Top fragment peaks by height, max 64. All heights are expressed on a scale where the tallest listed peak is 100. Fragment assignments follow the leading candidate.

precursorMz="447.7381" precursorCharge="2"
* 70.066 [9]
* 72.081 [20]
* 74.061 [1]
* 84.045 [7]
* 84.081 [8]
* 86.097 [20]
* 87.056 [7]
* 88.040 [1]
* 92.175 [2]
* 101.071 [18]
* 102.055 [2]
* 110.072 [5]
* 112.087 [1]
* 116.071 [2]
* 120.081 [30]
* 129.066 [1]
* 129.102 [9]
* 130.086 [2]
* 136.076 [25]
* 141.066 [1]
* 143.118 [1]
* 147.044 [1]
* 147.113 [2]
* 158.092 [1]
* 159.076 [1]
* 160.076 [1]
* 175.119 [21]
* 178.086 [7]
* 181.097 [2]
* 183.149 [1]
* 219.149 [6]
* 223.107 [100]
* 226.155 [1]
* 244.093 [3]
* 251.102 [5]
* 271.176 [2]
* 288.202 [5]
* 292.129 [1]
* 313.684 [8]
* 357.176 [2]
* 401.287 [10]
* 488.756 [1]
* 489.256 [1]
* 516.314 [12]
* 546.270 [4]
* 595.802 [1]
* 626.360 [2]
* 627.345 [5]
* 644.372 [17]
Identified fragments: {"y1": 175.119, "y2": 288.202, "y3": 401.287, "y4": 516.314, "y5": 644.372, "b2": 251.102, "y1-NH3": 158.092, "y2-NH3": 271.176, "y5-H2O": 626.360, "y5-NH3": 627.345, "y5-H2O 2+": 313.684, "a2": 223.107, "internal-QD": 244.093, "internal-YQ": 292.129, "internal-QDL": 357.176, "Q-NH3 immonium": 84.045, "L/I immonium": 86.097, "D immonium": 88.040, "Q immonium": 101.071, "R-NH3 immonium": 112.087, "Y immonium": 136.076}
Peptide: SYQDLIR (99%)
PTMs: none
Monoisotopic mass: 893.4607 Da
Precursor mass error: +1.1 ppm
Share of listed intensity explained: 67%
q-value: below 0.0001
Neutral mass: 893.462 Da
Stretches of unproven order: S1-Y2

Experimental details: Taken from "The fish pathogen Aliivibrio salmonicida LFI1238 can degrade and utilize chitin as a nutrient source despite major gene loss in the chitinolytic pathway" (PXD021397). Sample from Aliivibrio salmonicida LFI1238. The proteins were cleaved with trypsin. The peptide ions were fragmented by HCD; the mass spectrometer was Q Exactive.